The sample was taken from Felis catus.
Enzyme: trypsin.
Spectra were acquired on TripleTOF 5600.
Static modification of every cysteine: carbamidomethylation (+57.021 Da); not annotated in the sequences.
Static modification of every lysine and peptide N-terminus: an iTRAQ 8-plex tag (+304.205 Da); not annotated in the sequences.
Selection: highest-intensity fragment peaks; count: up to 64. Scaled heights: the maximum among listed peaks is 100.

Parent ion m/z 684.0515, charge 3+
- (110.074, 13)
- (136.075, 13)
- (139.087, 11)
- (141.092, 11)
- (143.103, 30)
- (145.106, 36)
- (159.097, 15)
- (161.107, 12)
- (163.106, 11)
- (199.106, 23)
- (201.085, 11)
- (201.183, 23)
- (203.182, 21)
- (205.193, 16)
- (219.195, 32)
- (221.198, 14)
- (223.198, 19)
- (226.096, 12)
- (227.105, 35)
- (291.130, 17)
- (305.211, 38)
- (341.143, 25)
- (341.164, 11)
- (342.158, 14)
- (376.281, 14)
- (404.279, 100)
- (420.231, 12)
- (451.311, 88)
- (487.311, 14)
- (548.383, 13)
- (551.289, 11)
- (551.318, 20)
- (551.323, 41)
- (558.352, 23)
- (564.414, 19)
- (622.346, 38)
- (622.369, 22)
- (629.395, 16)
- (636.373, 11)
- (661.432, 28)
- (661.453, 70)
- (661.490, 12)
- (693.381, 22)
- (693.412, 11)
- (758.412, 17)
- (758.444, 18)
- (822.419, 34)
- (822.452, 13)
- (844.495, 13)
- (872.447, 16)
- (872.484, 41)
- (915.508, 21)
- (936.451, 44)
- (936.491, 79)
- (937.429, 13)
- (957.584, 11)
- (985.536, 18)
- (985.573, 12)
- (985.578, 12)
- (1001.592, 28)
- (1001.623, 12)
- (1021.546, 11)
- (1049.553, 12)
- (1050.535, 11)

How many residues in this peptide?
Peptide length = 13 residues.

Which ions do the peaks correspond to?
y1 451.311
y3 661.453
y6 1001.592
b1 404.279
b2 551.318
b3 622.346
b4 693.381
b5 822.419
b6 936.491
b7 1049.553
b3-CH4SO 558.352
a1 376.281
internal PEN 341.143
cleaved tag 305.211

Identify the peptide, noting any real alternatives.
VM(+15.99)AAENIPENPLK - firm

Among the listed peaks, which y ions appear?
y1, y3 and y6.